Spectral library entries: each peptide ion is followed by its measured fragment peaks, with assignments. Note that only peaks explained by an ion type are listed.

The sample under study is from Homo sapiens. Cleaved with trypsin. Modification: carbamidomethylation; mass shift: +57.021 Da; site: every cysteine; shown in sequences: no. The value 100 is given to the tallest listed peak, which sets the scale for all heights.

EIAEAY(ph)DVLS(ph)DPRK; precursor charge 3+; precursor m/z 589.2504
1. 243.130  24 b2
2. 349.202  41 y6-H3PO4 2+
3. 400.261  38 y3
4. 505.244  15 y8 2+
5. 515.150  16 int AEAY(ph)
6. 577.774  19 y9-H3PO4 2+
7. 584.309  19 y5-H3PO4
8. 613.285  100 y10-H3PO4 2+
9. 662.272  44 y10 2+
10. 677.802  13 y11-H3PO4 2+
11. 682.292  15 y5
12. 713.321  67 y12-H3PO4 2+
13. 726.802  14 y11 2+
14. 762.310  36 y12 2+
15. 796.467  30 y7-H3PO4
Chance of being right: 0.90

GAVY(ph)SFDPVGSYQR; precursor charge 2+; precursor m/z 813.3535
1. 343.105  5 int VY(ph)
2. 430.139  4 int VY(ph)S
3. 466.238  17 y3
4. 471.164  17 b4
5. 540.184  16 b5-H2O
6. 553.272  17 y4
7. 558.192  12 b5
8. 593.160  5 int Y(ph)SFD
9. 610.298  68 y5
10. 677.267  7 a6
11. 687.259  5 b6-H2O
12. 699.787  7 y11 2+
13. 705.265  16 b6
14. 709.365  6 y6
15. 749.320  14 y12 2+
16. 749.822  18 y12 2+ M+1
17. 802.283  4 b7-H2O
18. 804.342  7 prec-H2O 2+
19. 806.421  100 y7
20. 820.290  56 b7
21. 921.443  18 y8
22. 998.412  4 b9-H2O
23. 1016.418  4 b9
24. 1068.508  10 y9
25. 1155.544  26 y10
26. 1398.557  3 y11
Chance of being right: 0.99